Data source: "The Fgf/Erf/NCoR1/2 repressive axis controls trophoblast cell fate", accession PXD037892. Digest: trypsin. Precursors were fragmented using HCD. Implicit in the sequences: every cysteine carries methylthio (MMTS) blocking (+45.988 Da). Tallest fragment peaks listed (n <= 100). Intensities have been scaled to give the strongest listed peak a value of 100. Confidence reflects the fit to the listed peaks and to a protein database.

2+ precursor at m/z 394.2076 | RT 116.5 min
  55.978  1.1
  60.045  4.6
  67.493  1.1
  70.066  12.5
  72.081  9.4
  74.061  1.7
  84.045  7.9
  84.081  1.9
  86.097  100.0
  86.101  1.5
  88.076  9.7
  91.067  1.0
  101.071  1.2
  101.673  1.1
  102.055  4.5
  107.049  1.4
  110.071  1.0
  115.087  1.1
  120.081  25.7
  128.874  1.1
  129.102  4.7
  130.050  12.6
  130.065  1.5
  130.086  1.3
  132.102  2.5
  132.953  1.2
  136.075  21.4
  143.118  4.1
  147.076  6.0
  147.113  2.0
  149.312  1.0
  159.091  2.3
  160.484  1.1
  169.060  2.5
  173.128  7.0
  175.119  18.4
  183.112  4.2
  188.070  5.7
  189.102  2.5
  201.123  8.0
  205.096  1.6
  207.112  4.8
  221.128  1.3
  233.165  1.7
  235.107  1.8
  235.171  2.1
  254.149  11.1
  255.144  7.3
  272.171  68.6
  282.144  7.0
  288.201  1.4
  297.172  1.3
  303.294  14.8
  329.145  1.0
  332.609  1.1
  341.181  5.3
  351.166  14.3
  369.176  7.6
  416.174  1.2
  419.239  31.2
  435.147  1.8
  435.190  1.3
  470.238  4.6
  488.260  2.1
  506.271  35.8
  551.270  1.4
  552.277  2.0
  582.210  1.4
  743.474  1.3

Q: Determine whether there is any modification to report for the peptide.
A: Yes. Modification list: cyclisation to pyroglutamate on the N-terminus.

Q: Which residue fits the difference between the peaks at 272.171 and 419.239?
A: Spacing 147.068 -> phenylalanine (F), residue mass 147.068.

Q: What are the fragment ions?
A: 175.119 is y1 +R, 272.171 is y2 +P, 419.239 is y3 +F, 506.271 is y4 +S, 169.060 is b2 +[Gln->pyro-Glu]-QG, 282.144 is b3 +L, 369.176 is b4 +S, 255.144 is y2-NH3, 488.260 is y4-H2O, 351.166 is b4-H2O, 84.045 is a1, 254.149 is a3, 341.181 is a4, 173.128 is LS-CO internal, 183.112 is LS-H2O internal, 201.123 is LS internal, 207.112 is SF-CO internal, 235.107 is SF internal, 60.045 is S immonium, 70.066 is P immonium, 86.097 is L/I immonium, 101.071 is Q immonium, 120.081 is F immonium

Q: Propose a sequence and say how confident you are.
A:
1) [Gln->pyro-Glu]-QGLSFPR (confidence 95%)

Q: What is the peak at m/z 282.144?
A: At m/z 282.144: b3, corresponding to the first 3 residues (QGL), charge 1+.

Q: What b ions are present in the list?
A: b2, b3 and b4.

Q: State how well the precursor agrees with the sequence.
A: The theoretical value, m/z 394.2085, yields a relative error of -2.3 ppm.

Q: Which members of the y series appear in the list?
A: y1, y2, y3 and y4.